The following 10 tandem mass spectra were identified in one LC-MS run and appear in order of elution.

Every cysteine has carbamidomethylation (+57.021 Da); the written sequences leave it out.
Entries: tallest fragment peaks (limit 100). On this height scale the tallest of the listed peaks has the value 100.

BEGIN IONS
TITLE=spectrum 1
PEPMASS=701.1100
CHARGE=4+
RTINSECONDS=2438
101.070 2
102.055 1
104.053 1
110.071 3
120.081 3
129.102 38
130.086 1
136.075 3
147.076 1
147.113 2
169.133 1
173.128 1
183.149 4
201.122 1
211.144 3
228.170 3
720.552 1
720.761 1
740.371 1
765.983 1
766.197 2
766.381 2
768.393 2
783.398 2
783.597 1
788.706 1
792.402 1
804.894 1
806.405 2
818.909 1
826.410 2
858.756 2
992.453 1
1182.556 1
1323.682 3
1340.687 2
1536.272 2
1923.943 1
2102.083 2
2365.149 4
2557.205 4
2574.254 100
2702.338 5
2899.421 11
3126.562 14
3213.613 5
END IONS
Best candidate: VKPLLQVTRQEEEMQAKEEEMQK (0.90)
Modified residues: none | Measured neutral mass: 2800.411 Da | Residues the ladder does not order: L5-Q22
Peak annotations: immonium Q 101.070; immonium E 102.055; immonium M 104.053; y1-H2O 129.102; y1-NH3 130.086; y1 147.113; internal-VT-CO 173.128; internal-VT 201.122; b2-NH3 211.144; b2 228.170; y19+++ 788.706; y20+++ 826.410; y21+++ 858.756; y19++ 1182.556; y21-NH3 2557.205; y21 2574.254; y22 2702.338

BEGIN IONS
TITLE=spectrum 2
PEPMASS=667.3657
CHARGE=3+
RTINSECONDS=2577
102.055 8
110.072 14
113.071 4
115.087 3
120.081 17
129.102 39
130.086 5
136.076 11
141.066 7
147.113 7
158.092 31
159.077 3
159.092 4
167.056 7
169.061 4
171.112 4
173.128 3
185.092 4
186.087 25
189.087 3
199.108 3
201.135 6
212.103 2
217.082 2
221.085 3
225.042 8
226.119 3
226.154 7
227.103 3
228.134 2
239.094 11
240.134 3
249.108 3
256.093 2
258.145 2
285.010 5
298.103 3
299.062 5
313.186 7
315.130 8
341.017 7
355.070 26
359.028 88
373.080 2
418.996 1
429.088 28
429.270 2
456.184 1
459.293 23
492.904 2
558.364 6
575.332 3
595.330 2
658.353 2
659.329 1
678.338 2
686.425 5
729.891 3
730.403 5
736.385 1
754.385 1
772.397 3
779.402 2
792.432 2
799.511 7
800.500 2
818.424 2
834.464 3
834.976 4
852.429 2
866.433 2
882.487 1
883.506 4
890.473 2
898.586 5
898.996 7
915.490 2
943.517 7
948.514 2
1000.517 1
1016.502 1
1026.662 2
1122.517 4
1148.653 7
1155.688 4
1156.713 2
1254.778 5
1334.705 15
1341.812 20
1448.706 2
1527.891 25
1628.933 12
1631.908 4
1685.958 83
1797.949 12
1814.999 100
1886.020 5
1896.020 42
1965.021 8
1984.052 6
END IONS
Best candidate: NAEGTWSVEKVIQVPSKK (0.99)
Modified residues: none | Measured neutral mass: 1999.075 Da | Residues the ladder does not order: V8-E9, K10-V11, P15-K17
Peak annotations: immonium E 102.055; y1-H2O 129.102; y1-NH3 130.086; internal-GT-H2O 141.066; y1 147.113; a2 158.092; internal-GT 159.077; immonium W 159.092; b2-NH3 169.061; internal-PS 185.092; b2 186.087; internal-QV 228.134; internal-EK-H2O 240.134; internal-EK 258.145; b3-NH3 298.103; internal-PSK 313.186; b3 315.130; y4 459.293; y5 558.364; y6 686.425; y7 799.511; y15-NH3++ 834.976; y16-H2O++ 898.996; y17++ 943.517; y9 1026.662; y11 1254.778; y12 1341.812; y13 1527.891; y14 1628.933; y15 1685.958; y16 1814.999; y17 1886.020

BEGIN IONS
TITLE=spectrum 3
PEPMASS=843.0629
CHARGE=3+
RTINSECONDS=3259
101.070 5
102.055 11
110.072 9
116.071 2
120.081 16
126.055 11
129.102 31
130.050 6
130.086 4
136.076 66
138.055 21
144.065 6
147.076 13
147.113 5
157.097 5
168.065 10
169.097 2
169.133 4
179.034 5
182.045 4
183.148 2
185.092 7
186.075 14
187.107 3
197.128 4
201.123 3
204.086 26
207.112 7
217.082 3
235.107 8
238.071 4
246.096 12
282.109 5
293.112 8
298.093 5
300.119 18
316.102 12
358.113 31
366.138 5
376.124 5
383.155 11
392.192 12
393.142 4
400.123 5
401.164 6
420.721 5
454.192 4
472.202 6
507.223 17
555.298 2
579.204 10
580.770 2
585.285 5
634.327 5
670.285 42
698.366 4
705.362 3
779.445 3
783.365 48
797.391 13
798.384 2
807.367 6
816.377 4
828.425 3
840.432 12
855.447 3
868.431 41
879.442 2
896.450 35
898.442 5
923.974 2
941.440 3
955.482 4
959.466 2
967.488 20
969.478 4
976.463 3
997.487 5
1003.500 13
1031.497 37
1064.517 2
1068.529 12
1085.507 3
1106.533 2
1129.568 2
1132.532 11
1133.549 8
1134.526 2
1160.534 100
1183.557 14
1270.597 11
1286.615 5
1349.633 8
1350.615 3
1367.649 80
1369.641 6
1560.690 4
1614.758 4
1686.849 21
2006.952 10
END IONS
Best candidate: YSNRLYAYEPSDTALLYDNMK (0.99)
Modified residues: none | Measured neutral mass: 2526.167 Da | Residues the ladder does not order: Y1-R4, N19-M20
Peak annotations: immonium E 102.055; y1-H2O 129.102; y1-NH3 130.086; immonium Y 136.076; y1 147.113; internal-PS-CO 157.097; internal-PS 185.092; internal-YA-CO 207.112; internal-DT 217.082; internal-YA 235.107; internal-PSD-H2O 282.109; internal-YE 293.112; internal-PSD 300.119; y3 392.192; internal-YDN 393.142; internal-PSDT 401.164; internal-PSDTA 472.202; y4 507.223; b9++ 580.770; internal-PSDTAL 585.285; b5 634.327; y5 670.285; y6 783.365; b6 797.391; b14-H2O++ 807.367; b14++ 816.377; a7 840.432; b7 868.431; y7 896.450; y8 967.488; a8 1003.500; b8 1031.497; y9 1068.529; a9 1132.532; b9 1160.534; y10 1183.557; y11 1270.597; y12-H2O 1349.633; y12-NH3 1350.615; y12 1367.649; b13 1560.690; y17 2006.952

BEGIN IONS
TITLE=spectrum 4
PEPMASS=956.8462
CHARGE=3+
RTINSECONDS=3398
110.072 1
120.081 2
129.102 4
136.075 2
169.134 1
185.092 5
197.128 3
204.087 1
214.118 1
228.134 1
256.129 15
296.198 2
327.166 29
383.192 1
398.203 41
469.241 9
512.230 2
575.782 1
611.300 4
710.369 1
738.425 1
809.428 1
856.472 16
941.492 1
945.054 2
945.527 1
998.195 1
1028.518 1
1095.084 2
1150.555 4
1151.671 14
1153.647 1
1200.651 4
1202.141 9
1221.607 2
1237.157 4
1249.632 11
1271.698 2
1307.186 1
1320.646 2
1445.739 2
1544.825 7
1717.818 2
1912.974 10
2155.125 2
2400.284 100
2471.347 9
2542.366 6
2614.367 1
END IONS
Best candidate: [Acetyl]-AAAAAAPGGGGGEPRGTAGVVPVVPGEVEVVK (0.90)
Modified residues: acetylation on the N-terminus | Measured neutral mass: 2867.517 Da | Residues the ladder does not order: A1-A2, P7-G9, G10-E13, P14-V21, P22-V24, P25-K32
Peak annotations: y1-H2O 129.102; internal-VP-CO 169.134; b2 185.092; internal-VP 197.128; internal-AAA 214.118; a3 228.134; b3 256.129; internal-VVP 296.198; b4 327.166; internal-VPGE 383.192; b5 398.203; b6 469.241; internal-PGEVEV 611.300; y8 856.472; y19++ 945.054; y23++ 1095.084; y11 1151.671; y26++ 1200.651; y28++ 1271.698; y29++ 1307.186; y26 2400.284; y27 2471.347; y28 2542.366

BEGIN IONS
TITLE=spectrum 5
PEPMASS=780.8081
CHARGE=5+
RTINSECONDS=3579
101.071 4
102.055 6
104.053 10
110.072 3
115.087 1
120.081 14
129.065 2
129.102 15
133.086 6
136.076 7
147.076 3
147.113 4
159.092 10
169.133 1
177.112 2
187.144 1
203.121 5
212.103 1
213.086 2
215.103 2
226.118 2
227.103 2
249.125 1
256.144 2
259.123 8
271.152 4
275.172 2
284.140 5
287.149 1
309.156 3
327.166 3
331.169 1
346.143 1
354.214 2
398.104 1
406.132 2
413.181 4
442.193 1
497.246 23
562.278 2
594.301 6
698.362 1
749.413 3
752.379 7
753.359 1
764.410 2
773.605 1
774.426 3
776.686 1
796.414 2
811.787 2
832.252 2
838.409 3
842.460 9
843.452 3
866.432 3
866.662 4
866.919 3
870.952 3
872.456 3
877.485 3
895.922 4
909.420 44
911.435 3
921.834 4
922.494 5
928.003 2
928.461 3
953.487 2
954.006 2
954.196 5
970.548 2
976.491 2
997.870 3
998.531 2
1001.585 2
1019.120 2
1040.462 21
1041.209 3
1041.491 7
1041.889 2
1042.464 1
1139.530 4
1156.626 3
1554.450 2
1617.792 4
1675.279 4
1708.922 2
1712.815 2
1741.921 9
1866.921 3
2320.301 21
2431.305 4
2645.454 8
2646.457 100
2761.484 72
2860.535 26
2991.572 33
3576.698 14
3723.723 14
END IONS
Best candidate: RNPEPWEMVDPTQPQKLITINQQWKPVEELQK (0.90)
Modified residues: none | Measured neutral mass: 3899.004 Da | Residues the ladder does not order: R1-N2, P3-E4, W6-E7, P11-Q13, P14-Q23, P26-L30
Peak annotations: immonium Q 101.071; immonium E 102.055; immonium M 104.053; y1-H2O 129.102; y1 147.113; immonium W 159.092; internal-NP 212.103; internal-DP 213.086; internal-VD 215.103; internal-QP 226.118; internal-PE 227.103; b4++ 249.125; internal-PW-CO 256.144; b2 271.152; y2 275.172; internal-PW 284.140; internal-PTQ-H2O 309.156; internal-PTQ 327.166; internal-MVD 346.143; internal-PQK 354.214; internal-EPW 413.181; internal-DPTQ 442.193; b4 497.246; b5 594.301; y11-NH3++ 698.362; y7 842.460; b7 909.420; y24+++ 954.196; y8 970.548; y25+++ 997.870; b8 1040.462; b9 1139.530; y9 1156.626; y19 2320.301; y22 2646.457; y23 2761.484; y24 2860.535; y25 2991.572

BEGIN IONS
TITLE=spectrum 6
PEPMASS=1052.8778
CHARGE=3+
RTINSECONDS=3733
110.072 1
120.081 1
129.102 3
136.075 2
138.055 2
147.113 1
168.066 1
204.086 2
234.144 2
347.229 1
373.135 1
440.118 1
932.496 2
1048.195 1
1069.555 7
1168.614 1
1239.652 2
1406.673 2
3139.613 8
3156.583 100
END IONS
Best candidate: DAEATYLARIEELNTQVAVHSEQIQISK (0.90)
Modified residues: none | Measured neutral mass: 3155.612 Da | Residues the ladder does not order: D1-V17, S21-Q25
Peak annotations: immonium H 110.072; y1-H2O 129.102; immonium Y 136.075; y1 147.113; y2 234.144; y3 347.229; y8 932.496; y9 1069.555; y10 1168.614; y11 1239.652; prec 3156.583

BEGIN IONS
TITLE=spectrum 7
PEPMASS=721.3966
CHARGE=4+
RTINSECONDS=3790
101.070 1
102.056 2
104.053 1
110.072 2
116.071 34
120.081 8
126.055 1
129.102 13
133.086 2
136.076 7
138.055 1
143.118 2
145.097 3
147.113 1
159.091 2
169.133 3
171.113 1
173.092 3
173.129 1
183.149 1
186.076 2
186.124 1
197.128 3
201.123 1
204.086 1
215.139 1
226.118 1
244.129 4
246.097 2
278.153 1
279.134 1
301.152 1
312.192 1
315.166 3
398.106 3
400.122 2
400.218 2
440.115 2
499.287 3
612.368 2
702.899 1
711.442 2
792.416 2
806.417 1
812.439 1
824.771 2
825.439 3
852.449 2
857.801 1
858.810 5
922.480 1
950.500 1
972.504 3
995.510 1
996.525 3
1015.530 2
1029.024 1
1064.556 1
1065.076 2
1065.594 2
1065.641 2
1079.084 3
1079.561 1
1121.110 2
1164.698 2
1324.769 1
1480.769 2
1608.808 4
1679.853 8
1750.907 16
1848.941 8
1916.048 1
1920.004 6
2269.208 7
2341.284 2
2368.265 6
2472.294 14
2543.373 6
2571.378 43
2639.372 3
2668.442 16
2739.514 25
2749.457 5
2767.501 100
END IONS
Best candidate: KGDVVIVLTGWRPGSGFTNTMRVVPVP (0.90)
Modified residues: none | Measured neutral mass: 2881.557 Da | Residues the ladder does not order: K1-G2, L8-R12, P13-V23
Peak annotations: immonium M 104.053; y1 116.071; immonium F 120.081; immonium W 159.091; b2 186.124; y2-H2O 197.128; y2 215.139; b3 301.152; y3 312.192; b4 400.218; b5 499.287; b6 612.368; b13-NH3++ 702.899; b7 711.442; b23+++ 824.771; b24+++ 857.801; b12 1324.769; b23 2472.294; a24 2543.373; b24 2571.378; b25 2668.442; a26 2739.514; b26-H2O 2749.457; b26 2767.501

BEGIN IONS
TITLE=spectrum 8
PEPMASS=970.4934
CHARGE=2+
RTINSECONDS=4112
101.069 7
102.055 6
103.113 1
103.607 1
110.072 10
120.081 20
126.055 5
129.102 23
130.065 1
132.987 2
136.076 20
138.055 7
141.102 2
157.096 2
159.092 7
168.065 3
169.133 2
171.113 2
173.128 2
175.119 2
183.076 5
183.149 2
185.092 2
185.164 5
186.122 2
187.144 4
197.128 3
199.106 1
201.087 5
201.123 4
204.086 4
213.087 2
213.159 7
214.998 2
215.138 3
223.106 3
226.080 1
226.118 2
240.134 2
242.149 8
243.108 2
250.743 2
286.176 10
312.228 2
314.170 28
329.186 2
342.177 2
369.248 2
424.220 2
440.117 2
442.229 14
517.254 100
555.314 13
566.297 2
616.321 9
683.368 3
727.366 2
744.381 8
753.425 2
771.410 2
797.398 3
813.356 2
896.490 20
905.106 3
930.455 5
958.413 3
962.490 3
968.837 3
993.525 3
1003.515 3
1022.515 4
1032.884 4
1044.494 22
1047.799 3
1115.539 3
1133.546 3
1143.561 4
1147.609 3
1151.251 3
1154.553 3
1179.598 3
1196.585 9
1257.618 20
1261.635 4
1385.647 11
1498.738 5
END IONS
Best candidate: [Acetyl]-SALQIQNVNWQVPMNR (0.99)
Modified residues: acetylation on the N-terminus | Measured neutral mass: 1938.972 Da | Residues the ladder does not order: S1-A2, P13-N15
Peak annotations: immonium Q 101.069; a1 102.055; immonium W 159.092; internal-VP-CO 169.133; y1 175.119; b2-H2O 183.076; internal-VP 197.128; b2 201.087; internal-LQ 242.149; internal-QN 243.108; a3 286.176; b3 314.170; internal-QNV 342.177; b4-H2O 424.220; b4 442.229; y4 517.254; b5 555.314; y5 616.321; b6 683.368; y6-NH3 727.366; y6 744.381; b8 896.490; y7 930.455; y8 1044.494; y9 1143.561; b10-NH3 1179.598; b10 1196.585; y10 1257.618; y11 1385.647; y12 1498.738

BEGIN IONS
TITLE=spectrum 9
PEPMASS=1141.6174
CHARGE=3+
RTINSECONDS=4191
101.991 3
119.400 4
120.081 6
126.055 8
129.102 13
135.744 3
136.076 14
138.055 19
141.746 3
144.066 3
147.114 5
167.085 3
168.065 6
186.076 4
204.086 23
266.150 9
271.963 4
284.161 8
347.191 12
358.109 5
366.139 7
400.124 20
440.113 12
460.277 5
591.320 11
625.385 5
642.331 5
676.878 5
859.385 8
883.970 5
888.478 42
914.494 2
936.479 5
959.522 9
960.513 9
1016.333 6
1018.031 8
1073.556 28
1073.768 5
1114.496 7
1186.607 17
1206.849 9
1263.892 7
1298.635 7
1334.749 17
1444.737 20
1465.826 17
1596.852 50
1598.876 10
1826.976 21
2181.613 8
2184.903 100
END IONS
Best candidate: VIGVENLRVVDASIMPSVVSGNLNAPTVMIAEK (0.90)
Modified residues: none | Measured neutral mass: 3421.830 Da | Residues the ladder does not order: V1-S13, P16-V19, S20-L23, P26-V28, A31-E32
Peak annotations: y1-H2O 129.102; y1 147.114; internal-PSV-H2O 266.150; internal-PSV 284.161; y3 347.191; y4 460.277; y5 591.320; y12-NH3++ 642.331; b13++ 676.878; y8 888.478; y9 959.522; y10 1073.556; b13-H2O 1334.749; y14 1444.737; b14 1465.826; b15 1596.852; y18 1826.976

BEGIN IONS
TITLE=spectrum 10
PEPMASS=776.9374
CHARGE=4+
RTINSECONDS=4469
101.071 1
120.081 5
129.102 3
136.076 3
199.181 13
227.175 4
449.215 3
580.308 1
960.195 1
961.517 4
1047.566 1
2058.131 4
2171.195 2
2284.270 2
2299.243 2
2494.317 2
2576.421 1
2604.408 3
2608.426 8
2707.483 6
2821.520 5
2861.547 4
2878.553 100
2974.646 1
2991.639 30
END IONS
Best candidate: LLGNVLVVVLARRFGSEFSPELQASFQK (0.90)
Modified residues: none | Measured neutral mass: 3103.720 Da | Residues the ladder does not order: L6-E21, L22-Q23, A24-K28
Peak annotations: immonium Q 101.071; immonium F 120.081; y1-H2O 129.102; a2 199.181; b2 227.175; y5 580.308; y26+++ 960.195; b21 2284.270; y23 2608.426; y24 2707.483; y25 2821.520; y26-NH3 2861.547; y26 2878.553; y27-NH3 2974.646; y27 2991.639

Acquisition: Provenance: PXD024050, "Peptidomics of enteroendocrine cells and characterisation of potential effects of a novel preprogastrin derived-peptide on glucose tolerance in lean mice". Organism(s): Mus musculus. The digesting enzyme was trypsin. The measurements were made on Q Exactive.